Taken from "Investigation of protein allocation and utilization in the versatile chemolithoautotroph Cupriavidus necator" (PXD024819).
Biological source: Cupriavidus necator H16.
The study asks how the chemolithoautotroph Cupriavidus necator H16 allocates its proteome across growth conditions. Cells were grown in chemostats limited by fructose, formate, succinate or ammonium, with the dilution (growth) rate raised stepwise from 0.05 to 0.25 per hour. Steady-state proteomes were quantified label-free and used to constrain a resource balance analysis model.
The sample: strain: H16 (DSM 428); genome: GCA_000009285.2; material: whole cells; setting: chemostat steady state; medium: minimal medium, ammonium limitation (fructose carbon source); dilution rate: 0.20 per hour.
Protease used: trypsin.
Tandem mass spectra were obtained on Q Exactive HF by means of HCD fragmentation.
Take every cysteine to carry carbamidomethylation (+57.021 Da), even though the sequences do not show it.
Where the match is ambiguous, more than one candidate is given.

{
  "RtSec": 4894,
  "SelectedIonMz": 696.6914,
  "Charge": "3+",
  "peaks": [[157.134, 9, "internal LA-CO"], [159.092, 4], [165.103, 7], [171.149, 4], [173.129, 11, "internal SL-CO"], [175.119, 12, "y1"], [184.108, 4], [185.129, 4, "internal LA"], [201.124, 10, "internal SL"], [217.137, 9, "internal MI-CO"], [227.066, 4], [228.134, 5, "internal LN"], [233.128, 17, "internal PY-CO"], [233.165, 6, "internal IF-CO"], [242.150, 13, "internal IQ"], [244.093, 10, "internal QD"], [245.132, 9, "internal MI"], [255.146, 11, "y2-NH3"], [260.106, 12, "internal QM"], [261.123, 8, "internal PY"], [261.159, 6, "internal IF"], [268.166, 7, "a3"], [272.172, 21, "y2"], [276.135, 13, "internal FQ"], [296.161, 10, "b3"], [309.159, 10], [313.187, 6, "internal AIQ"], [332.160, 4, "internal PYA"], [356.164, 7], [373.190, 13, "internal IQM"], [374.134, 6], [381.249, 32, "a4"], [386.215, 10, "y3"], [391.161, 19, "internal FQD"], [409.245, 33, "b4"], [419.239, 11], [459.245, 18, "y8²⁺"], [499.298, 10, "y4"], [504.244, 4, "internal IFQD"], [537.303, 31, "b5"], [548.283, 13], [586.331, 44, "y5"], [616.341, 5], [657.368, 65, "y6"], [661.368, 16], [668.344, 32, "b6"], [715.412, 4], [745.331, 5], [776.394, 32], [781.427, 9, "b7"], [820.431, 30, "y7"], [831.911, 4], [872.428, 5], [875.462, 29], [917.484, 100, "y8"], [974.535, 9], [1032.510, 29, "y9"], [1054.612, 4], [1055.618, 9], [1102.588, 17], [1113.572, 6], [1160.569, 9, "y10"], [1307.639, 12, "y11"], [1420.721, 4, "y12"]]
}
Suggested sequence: (pyro)-QLAIQMIFQDPYASLNPR 0.99
Modifications: cyclisation to pyroglutamate on the N-terminus; Calculated mass: 2087.0510 Da; Mass error: +0.7 ppm; Intensity explained: 77%; Bonds covered: 15 of 17; Protein: ABC transporter ATP-binding protein (H16_A3294, Q0K6K3); Residues: 122-139; Measured neutral mass: 2087.052 Da; Order not shown by the fragments: Q1-A3